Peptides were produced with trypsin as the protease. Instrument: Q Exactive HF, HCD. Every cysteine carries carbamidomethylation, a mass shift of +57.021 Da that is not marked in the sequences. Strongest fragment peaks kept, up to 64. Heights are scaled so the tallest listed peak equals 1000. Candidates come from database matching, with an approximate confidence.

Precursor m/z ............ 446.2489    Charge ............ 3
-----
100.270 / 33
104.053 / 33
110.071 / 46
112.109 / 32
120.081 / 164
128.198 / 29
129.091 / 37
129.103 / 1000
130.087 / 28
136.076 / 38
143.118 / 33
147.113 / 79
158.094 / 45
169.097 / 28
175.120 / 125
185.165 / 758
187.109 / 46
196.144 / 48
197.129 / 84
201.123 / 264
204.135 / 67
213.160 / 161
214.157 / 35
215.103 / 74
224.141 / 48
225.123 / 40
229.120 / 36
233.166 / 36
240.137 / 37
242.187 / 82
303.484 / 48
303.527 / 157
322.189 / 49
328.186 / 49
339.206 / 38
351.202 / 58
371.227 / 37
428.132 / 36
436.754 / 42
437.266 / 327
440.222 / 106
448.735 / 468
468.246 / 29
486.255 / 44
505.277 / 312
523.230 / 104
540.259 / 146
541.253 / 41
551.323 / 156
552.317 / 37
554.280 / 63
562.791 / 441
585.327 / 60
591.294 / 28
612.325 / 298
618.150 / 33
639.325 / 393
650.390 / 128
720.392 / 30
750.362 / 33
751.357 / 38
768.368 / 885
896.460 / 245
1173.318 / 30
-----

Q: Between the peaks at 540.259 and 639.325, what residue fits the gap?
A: A residue mass of 99.068, that of valine (V), matches the observed gap of 99.066.

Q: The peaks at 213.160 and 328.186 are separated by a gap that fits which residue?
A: Observed difference: 115.026. Matching residue: aspartate (D). Residue mass: 115.027.

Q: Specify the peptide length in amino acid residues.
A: Residue count: 10.

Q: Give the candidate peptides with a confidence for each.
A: IVDLKEVW(diox)FR [90%]

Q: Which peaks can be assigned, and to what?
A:
120.081	imm. F
158.094	y1-17
175.120	y1
185.165	a2
187.109	internal VD-28
201.123	internal DL-28
213.160	b2
215.103	internal VD
229.120	internal DL
242.187	internal LK
322.189	y2
328.186	b3
371.227	internal LKE
440.222	y6-17(2+)
448.735	y6(2+)
486.255	internal DLKE
505.277	y7(2+)
523.230	y3-17
540.259	y3
554.280	y8-17(2+)
562.791	y8(2+)
612.325	y9(2+)
639.325	y4
750.362	y5-18
768.368	y5
896.460	y6